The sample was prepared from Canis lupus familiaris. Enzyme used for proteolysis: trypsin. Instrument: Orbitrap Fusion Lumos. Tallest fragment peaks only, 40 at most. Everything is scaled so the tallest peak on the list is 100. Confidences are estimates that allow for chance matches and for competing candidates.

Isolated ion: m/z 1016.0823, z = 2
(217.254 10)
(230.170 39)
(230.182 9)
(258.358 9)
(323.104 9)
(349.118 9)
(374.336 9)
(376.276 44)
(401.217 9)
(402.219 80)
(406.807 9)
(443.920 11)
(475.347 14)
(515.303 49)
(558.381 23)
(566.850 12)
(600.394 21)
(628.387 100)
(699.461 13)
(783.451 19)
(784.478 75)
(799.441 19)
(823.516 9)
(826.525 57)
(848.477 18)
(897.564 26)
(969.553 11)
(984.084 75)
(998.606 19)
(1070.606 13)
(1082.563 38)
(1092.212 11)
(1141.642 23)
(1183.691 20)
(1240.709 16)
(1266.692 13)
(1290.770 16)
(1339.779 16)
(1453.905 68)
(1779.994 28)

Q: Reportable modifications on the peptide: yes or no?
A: Yes, specifically a TMT 6/10/11-plex tag on the N-terminus, oxidation on M13 and a TMT 6/10/11-plex tag on K15.

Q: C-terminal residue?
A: That is lysine (K).

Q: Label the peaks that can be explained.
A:
376.276 → y1+
475.347 → y2+
848.477 → y5+
402.219 → b2+
515.303 → b3+
628.387 → b4+
826.525 → b6+
897.564 → b7+
998.606 → b8+
1183.691 → b10+
558.381 → y3-CH4SO+
784.478 → y5-CH4SO+
969.553 → y7-CH4SO+
1070.606 → y8-CH4SO+
1141.642 → y9-CH4SO+
1240.709 → y10-CH4SO+
1339.779 → y11-CH4SO+
600.394 → a4+
984.084 → p-CH4SO++
230.170 → whole tag

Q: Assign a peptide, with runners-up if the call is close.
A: (tmt)-GDILVVATGQPEM(ox)VK(tmt)
P(correct): 0.99
Other possibilities: none found

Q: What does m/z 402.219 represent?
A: The peak at m/z 402.219 is assigned to b2+, which represents the first 2 residues (GD), charge 1+.

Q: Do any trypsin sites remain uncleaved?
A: None were missed.

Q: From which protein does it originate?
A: C-1-tetrahydrofolate synthase, cytoplasmic (MTHFD1, A0A8C0QKM5), residues 279 to 293.